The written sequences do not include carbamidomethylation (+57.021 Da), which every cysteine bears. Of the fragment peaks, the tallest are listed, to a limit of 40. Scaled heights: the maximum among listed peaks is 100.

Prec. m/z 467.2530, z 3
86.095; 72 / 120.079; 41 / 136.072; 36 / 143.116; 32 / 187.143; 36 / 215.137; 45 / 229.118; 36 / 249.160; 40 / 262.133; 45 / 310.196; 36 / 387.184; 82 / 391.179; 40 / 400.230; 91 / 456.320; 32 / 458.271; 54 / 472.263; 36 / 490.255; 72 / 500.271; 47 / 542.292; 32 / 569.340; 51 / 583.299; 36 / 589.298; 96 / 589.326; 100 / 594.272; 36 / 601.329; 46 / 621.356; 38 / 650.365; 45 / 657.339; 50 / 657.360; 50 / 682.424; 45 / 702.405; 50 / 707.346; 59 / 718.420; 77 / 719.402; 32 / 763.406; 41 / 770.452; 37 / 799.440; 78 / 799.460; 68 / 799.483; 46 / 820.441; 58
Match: SAIDLTPIVVEDK
Probability: 99%
Explained intensity: 36%
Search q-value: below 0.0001
From protein: Chromodomain-helicase-DNA-binding protein 4 (CHD4, Q14839)
Taxon: Homo sapiens
Precursor neutral mass: 1398.737 Da
Peak labels: y3 391.179; y4 490.255; y5 589.326; y6 702.405; y7 799.460; y7^2 400.230; y11^2 621.356; b4 387.184; b5 500.271; b6 601.329; b6-H2O 583.299; imm L/I 86.095

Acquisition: The sample was sourced from Homo sapiens. The sample: strain: 201B7 induced pluripotent stem cell line (passage 32); material: cell lysate tryptic digest. The protease here was trypsin. The instrument was TripleTOF 5600.